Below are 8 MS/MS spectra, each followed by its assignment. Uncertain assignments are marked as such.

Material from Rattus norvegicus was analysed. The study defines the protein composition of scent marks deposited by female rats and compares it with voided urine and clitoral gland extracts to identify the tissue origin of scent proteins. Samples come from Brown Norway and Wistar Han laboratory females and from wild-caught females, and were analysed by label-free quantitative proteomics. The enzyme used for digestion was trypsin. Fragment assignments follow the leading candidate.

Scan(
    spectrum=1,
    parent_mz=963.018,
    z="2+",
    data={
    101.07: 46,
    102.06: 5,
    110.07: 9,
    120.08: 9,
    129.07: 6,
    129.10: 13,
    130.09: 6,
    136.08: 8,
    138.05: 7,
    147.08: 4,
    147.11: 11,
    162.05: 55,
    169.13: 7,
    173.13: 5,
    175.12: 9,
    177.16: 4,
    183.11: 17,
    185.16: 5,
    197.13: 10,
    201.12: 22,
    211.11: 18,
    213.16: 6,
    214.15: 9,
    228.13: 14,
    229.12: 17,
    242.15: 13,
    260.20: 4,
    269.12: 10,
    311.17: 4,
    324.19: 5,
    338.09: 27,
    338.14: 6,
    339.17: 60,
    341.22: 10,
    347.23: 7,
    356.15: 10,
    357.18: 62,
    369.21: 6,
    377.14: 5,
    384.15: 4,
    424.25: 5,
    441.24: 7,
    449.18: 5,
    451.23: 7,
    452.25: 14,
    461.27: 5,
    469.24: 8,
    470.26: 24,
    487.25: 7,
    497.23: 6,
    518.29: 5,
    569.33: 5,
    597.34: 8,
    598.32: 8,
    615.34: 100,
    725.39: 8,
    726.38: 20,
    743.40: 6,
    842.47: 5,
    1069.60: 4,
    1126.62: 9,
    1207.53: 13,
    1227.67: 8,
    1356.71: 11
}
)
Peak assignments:
* 147.11 = y1 +K
* 260.20 = y2 +L
* 347.23 = y3 +S
* 461.27 = y4 +N
* 518.29 = y5 +G
* 615.34 = y6 +P
* 743.40 = y7 +Q
* 842.47 = y8 +V
* 1069.60 = y11 +GGL
* 1126.62 = y12 +G
* 1227.67 = y13 +T
* 1356.71 = y14 +E
* 229.12 = b2 +EV
* 357.18 = b3 +Q
* 470.26 = b4 +L
* 569.33 = b5 +V
* 129.10 = y1-H2O
* 130.09 = y1-NH3
* 597.34 = y6-H2O
* 598.32 = y6-NH3
* 725.39 = y7-H2O
* 726.38 = y7-NH3
* 211.11 = b2-H2O
* 339.17 = b3-H2O
* 452.25 = b4-H2O
* 102.06 = a1
* 201.12 = a2
* 185.16 = internal LV-CO
* 213.16 = internal LV
* 214.15 = internal QL-CO
* 228.13 = internal VQ
* 242.15 = internal QL
* 269.12 = internal PGN
* 341.22 = internal VQL
* 356.15 = internal PGNS
* 469.24 = internal PGNSL
* 101.07 = imm Q
What it could be:
1) EVQLVETGGGLVQPGNSLK, probability 99%
PTMs: none | Chemical formula: C83H141N23O29 | Calculated mass: 1924.0266 Da | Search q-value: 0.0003 | Order not fixed by the main ion series: E1-V2, G9-L11

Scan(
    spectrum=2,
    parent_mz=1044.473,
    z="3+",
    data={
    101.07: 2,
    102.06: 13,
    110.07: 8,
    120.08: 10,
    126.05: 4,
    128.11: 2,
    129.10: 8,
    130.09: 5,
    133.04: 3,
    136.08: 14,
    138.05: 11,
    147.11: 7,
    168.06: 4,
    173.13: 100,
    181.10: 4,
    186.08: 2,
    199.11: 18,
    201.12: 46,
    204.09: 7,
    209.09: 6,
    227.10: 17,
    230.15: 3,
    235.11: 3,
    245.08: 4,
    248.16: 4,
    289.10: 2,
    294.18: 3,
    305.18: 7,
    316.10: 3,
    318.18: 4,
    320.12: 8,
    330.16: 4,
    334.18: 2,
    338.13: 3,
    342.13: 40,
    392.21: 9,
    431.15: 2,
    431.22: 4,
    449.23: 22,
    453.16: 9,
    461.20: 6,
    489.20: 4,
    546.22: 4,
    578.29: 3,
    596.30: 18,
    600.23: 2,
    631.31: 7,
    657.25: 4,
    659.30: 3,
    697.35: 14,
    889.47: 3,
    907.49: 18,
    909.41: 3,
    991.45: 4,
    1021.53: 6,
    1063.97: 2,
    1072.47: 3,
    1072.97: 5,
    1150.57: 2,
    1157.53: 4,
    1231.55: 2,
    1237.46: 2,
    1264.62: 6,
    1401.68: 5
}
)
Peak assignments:
* 147.11 = y1 +K
* 248.16 = y2 +T
* 305.18 = y3 +G
* 392.21 = y4 +S
* 449.23 = y5 +G
* 596.30 = y6 +F
* 697.35 = y7 +T
* 907.49 = y9 +PL
* 1021.53 = y10 +N
* 1150.57 = y11 +E
* 1264.62 = y12 +N
* 1401.68 = y13 +H
* 909.41 = y16++ +C[+57.0215]QQ
* 1072.47 = y18++ +YY
* 1157.53 = y20++ +GL
* 201.12 = b2 +SL
* 330.16 = b3 +E
* 129.10 = y1-H2O
* 130.09 = y1-NH3
* 230.15 = y2-H2O
* 431.22 = y5-H2O
* 578.29 = y6-H2O
* 889.47 = y9-H2O
* 1063.97 = y18-NH3++
* 173.13 = a2
* 199.11 = internal EP-CO
* 209.09 = internal EP-H2O
* 227.10 = internal EP
* 245.08 = internal ED
* 289.10 = internal C[+57.0215]Q
* 318.18 = internal FGL
* 320.12 = internal DFG
* 334.18 = internal GLY
* 342.13 = internal PED
* 489.20 = internal PEDF
* 546.22 = internal PEDFG
* 659.30 = internal PEDFGL
* 101.07 = imm Q
* 102.06 = imm E
* 110.07 = imm H
* 120.08 = imm F
* 133.04 = imm C(cam)
* 136.08 = imm Y
* 1072.97 = y18++ M+1
What it could be:
1) SLEPEDFGLYYC[+57.0215]QQHNENPLTFGSGTK, probability 75%
2) another sequence or form, probability 25%

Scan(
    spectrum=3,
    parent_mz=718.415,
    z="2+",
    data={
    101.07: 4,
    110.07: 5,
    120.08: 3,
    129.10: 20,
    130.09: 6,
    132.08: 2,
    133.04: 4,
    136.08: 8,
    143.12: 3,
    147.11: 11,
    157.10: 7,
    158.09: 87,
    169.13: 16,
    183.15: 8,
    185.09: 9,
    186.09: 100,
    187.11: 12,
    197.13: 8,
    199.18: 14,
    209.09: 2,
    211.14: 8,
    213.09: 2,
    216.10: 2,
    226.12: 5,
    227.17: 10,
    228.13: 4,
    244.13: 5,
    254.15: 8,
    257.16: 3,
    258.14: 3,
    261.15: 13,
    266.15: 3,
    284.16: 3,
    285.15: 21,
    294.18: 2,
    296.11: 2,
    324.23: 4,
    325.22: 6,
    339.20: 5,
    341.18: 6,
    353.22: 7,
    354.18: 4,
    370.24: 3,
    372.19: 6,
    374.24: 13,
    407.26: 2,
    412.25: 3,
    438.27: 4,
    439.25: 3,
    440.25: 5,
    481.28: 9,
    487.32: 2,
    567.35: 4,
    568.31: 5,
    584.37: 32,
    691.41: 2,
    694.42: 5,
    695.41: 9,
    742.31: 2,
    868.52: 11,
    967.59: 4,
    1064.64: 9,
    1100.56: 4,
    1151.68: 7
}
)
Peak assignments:
* 147.11 = y1 +K
* 261.15 = y2 +N
* 374.24 = y3 +L
* 487.32 = y4 +I
* 584.37 = y5 +P
* 868.52 = y8 +GVQ
* 967.59 = y9 +V
* 1064.64 = y10 +P
* 1151.68 = y11 +S
* 186.09 = b2 +[+57.0215]-GA
* 285.15 = b3 +V
* 372.19 = b4 +S
* 568.31 = b6 +PV
* 129.10 = y1-H2O
* 130.09 = y1-NH3
* 244.13 = y2-NH3
* 567.35 = y5-NH3
* 695.41 = y6-NH3
* 354.18 = b4-H2O
* 158.09 = a2
* 257.16 = a3
* 157.10 = internal VG
* 169.13 = internal PV-CO
* 183.15 = internal PI-CO
* 185.09 = internal SP
* 187.11 = internal VS
* 197.13 = internal PV
* 199.18 = internal IL-CO
* 211.14 = internal PI
* 226.12 = internal QP
* 227.17 = internal IL
* 228.13 = internal VQ
* 254.15 = internal PVG
* 258.14 = internal AVS
* 266.15 = internal VSP-H2O
* 284.16 = internal VSP
* 324.23 = internal PIL
* 339.20 = internal QPI
* 341.18 = internal SPVG
* 353.22 = internal PVGV
* 438.27 = internal VQPI
* 481.28 = internal PVGVQ
* 101.07 = imm Q
What it could be:
1) [+57.0215]-GAVSPVGVQPILNK, probability 75%
2) another sequence or form, probability 25%

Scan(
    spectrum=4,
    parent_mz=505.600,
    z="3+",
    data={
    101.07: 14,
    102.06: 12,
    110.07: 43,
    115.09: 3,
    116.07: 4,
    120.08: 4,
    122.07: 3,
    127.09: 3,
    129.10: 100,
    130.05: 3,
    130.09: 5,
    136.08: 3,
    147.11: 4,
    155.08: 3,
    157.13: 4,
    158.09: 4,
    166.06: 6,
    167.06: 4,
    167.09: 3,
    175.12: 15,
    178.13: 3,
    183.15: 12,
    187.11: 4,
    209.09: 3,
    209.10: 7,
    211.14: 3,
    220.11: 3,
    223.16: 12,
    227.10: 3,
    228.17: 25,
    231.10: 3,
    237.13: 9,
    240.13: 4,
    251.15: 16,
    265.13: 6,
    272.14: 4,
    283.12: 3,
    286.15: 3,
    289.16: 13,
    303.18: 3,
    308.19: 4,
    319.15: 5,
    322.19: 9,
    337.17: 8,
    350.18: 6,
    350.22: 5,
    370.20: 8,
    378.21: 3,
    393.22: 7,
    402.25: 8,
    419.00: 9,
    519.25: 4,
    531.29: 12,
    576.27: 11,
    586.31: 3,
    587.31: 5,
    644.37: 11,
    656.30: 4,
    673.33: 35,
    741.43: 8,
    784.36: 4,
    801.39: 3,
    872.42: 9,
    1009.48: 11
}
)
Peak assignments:
* 175.12 = y1 +R
* 289.16 = y2 +N
* 519.25 = y4 +TE
* 576.27 = y5 +G
* 673.33 = y6 +P
* 337.17 = y6++
* 801.39 = y7 +Q
* 872.42 = y8 +A
* 1009.48 = y9 +H
* 393.22 = b3 +[+57.0215]-VVH
* 322.19 = b5++ +LH
* 158.09 = y1-NH3
* 272.14 = y2-NH3
* 656.30 = y6-NH3
* 784.36 = y7-NH3
* 129.10 = a1
* 228.17 = a2
* 127.09 = internal PG-CO
* 155.08 = internal PG
* 209.10 = internal HA
* 223.16 = internal HL-CO
* 231.10 = internal TE
* 237.13 = internal VH
* 251.15 = internal HL
* 350.22 = internal VHL
* 101.07 = imm Q
* 102.06 = imm E
* 110.07 = imm H
What it could be:
1) [+57.0215]-VVHLHAQPGTENR, probability 40%
2) VVH[+57.0215]LHAQPGTENR, probability 30%
3) another sequence or form, probability 30%
Same sequence; the site is what is uncertain.

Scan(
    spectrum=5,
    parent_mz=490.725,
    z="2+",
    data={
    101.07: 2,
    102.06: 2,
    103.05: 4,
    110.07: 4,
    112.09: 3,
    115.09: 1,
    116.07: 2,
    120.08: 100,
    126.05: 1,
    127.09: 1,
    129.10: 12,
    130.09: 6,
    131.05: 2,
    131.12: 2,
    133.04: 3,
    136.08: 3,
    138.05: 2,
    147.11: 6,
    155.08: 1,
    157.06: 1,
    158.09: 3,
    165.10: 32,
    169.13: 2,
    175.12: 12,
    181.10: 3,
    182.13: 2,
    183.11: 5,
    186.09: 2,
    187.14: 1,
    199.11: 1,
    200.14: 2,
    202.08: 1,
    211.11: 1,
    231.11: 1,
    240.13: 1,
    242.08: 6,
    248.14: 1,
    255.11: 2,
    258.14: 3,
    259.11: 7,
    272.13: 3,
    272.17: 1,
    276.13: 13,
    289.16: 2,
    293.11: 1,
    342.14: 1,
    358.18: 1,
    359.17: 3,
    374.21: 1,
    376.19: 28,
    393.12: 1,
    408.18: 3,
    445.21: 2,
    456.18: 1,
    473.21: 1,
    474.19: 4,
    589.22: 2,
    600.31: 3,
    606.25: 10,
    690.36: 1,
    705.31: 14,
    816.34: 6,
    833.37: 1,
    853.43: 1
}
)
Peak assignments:
* 175.12 = y1 +R
* 289.16 = y2 +N
* 376.19 = y3 +S
* 606.25 = y5 +DN[+0.9840]
* 705.31 = y6 +V
* 833.37 = y7 +Q
* 276.13 = b2 +FQ
* 158.09 = y1-NH3
* 272.13 = y2-NH3
* 358.18 = y3-H2O
* 359.17 = y3-NH3
* 473.21 = y4-H2O
* 474.19 = y4-NH3
* 589.22 = y5-NH3
* 816.34 = y7-NH3
* 408.18 = y7-H2O++
* 259.11 = b2-NH3
* 248.14 = a2
* 202.08 = internal SN
* 101.07 = imm Q
* 112.09 = imm R-NH3
* 120.08 = imm F
What it could be:
1) FQVDN[+0.9840]SNR, probability 99%
PTMs: deamidation on N5 | Chemical formula: C40H61N13O16 | Calculated mass: 979.4359 Da | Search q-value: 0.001 | Order not fixed by the main ion series: D4-N5

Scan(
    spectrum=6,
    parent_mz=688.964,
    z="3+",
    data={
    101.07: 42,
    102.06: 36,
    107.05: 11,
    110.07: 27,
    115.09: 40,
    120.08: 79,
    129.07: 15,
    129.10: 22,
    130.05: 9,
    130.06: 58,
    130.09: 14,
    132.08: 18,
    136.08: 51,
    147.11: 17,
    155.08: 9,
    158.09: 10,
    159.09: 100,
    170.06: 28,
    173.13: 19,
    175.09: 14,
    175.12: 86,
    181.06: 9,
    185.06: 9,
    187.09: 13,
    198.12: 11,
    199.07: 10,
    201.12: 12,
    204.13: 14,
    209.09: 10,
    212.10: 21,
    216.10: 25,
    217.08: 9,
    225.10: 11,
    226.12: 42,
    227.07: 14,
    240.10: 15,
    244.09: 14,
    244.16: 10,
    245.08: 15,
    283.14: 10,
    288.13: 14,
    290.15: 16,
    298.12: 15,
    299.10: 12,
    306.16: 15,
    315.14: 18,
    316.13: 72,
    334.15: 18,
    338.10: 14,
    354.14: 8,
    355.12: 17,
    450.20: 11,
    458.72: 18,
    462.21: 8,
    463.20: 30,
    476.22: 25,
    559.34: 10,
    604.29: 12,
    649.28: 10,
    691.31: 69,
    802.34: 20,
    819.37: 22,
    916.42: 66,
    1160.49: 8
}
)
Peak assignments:
* 175.12 = y1 +R
* 290.15 = y2 +D
* 476.22 = y3 +W
* 604.29 = y4 +Q
* 691.31 = y5 +S
* 819.37 = y6 +Q
* 916.42 = y7 +P
* 458.72 = y7++
* 1160.49 = y9 +DE
* 316.13 = b2 +WE
* 463.20 = b3 +F
* 649.28 = b4 +W
* 158.09 = y1-NH3
* 802.34 = y6-NH3
* 450.20 = y7-NH3++
* 298.12 = b2-H2O
* 288.13 = a2
* 198.12 = internal PQ-CO
* 217.08 = internal DE-CO
* 226.12 = internal PQ
* 227.07 = internal DE-H2O
* 244.09 = internal QD
* 245.08 = internal DE
* 306.16 = internal FW-CO
* 315.14 = internal WQ
* 334.15 = internal FW
* 462.21 = internal FWQ
* 101.07 = imm Q
* 102.06 = imm E
* 120.08 = imm F
* 159.09 = imm W
What it could be:
1) WEFWQQDEPQSQWDR, probability 99%
PTMs: none | Chemical formula: C94H121N25O29 | Calculated mass: 2063.8762 Da | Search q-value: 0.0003 | Order not fixed by the main ion series: W1-E2, D7-E8

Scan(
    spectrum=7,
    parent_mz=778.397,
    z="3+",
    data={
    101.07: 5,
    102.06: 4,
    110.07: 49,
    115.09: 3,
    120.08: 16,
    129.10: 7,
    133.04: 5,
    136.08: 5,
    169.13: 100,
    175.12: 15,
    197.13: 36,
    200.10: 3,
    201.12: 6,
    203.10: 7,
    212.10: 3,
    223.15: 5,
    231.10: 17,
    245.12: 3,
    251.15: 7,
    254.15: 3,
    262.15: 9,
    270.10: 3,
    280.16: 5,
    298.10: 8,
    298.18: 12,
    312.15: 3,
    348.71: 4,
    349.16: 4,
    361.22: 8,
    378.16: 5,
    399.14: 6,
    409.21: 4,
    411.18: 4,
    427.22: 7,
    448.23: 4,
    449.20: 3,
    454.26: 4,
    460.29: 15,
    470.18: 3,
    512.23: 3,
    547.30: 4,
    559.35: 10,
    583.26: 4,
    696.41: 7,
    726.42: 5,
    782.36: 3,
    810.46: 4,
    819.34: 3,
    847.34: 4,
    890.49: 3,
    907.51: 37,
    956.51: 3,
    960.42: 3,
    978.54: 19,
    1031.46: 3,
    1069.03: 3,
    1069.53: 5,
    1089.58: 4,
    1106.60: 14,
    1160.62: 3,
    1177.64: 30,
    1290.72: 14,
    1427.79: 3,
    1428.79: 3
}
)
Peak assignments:
* 175.12 = y1 +R
* 262.15 = y2 +S
* 361.22 = y3 +V
* 460.29 = y4 +V
* 559.35 = y5 +V
* 696.41 = y6 +H
* 348.71 = y6++
* 810.46 = y7 +N
* 907.51 = y8 +P
* 454.26 = y8++
* 978.54 = y9 +A
* 1106.60 = y10 +Q
* 1177.64 = y11 +A
* 1290.72 = y12 +L
* 1427.79 = y13 +H
* 1069.03 = y19++
* 197.13 = b2 +PV
* 298.18 = b3 +T
* 427.22 = b4 +E
* 245.12 = y2-NH3
* 890.49 = y8-NH3
* 1089.58 = y10-NH3
* 280.16 = b3-H2O
* 409.21 = b4-H2O
* 169.13 = a2
* 200.10 = internal AQ
* 201.12 = internal VT
* 203.10 = internal TE-CO
* 212.10 = internal PN
* 223.15 = internal HL-CO
* 231.10 = internal TE
* 251.15 = internal HL
* 270.10 = internal C[+57.0215]H-CO
* 298.10 = internal C[+57.0215]H
* 349.16 = internal PNH
* 378.16 = internal TEF
* 399.14 = internal TC[+57.0215]H
* 411.18 = internal C[+57.0215]HL
* 448.23 = internal PNHV
* 449.20 = internal TEFA
* 470.18 = internal ATC[+57.0215]H
* 512.23 = internal TC[+57.0215]HL
* 547.30 = internal PNHVV
* 101.07 = imm Q
* 102.06 = imm E
* 110.07 = imm H
* 120.08 = imm F
* 133.04 = imm C(cam)
* 1069.53 = y19++ M+1
* 1428.79 = y13 M+1
What it could be:
1) PVTEFATC[+57.0215]HLAQAPNHVVVSR, probability 99%
PTMs: carbamidomethylation on C8 | Chemical formula: C102H161N31O30S | Calculated mass: 2332.1746 Da | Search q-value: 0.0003 | Order not fixed by the main ion series: P1-V2, F5-C8

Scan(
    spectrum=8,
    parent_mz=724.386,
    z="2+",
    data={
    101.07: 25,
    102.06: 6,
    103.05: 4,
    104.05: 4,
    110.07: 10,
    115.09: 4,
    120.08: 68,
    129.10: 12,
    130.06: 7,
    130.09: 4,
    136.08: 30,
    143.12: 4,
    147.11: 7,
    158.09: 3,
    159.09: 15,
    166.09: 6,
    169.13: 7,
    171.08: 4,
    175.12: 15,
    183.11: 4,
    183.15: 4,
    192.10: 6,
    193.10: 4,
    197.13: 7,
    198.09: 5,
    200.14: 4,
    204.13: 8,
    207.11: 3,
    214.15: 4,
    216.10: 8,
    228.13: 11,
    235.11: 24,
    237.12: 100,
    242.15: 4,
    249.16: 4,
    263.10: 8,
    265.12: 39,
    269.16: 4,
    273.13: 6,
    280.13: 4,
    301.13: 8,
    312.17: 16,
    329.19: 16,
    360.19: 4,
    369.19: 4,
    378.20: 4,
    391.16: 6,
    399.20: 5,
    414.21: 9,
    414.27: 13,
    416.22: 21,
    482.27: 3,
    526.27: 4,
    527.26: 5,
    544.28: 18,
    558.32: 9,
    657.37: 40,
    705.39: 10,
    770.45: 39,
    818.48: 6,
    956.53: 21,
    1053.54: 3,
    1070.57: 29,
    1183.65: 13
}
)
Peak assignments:
* 175.12 = y1 +R
* 329.19 = y3 +PG
* 416.22 = y4 +S
* 544.28 = y5 +Q
* 657.37 = y6 +L
* 770.45 = y7 +L
* 956.53 = y8 +W
* 1070.57 = y9 +N
* 1183.65 = y10 +L
* 265.12 = b2 +TY
* 378.20 = b3 +L
* 158.09 = y1-NH3
* 312.17 = y3-NH3
* 399.20 = y4-NH3
* 526.27 = y5-H2O
* 527.26 = y5-NH3
* 1053.54 = y9-NH3
* 360.19 = b3-H2O
* 237.12 = a2
* 198.09 = internal QS-H2O
* 200.14 = internal LN-CO
* 214.15 = internal LQ-CO
* 216.10 = internal QS
* 228.13 = internal LN
* 242.15 = internal LQ
* 273.13 = internal NW-CO
* 301.13 = internal NW
* 414.21 = internal LNW
* 101.07 = imm Q
* 136.08 = imm Y
* 159.09 = imm W
What it could be:
1) TYLNWLLQSPGR, probability 99%
PTMs: none | Chemical formula: C67H102N18O18 | Calculated mass: 1446.7619 Da | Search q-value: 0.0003 | Order not fixed by the main ion series: T1-Y2, P10-G11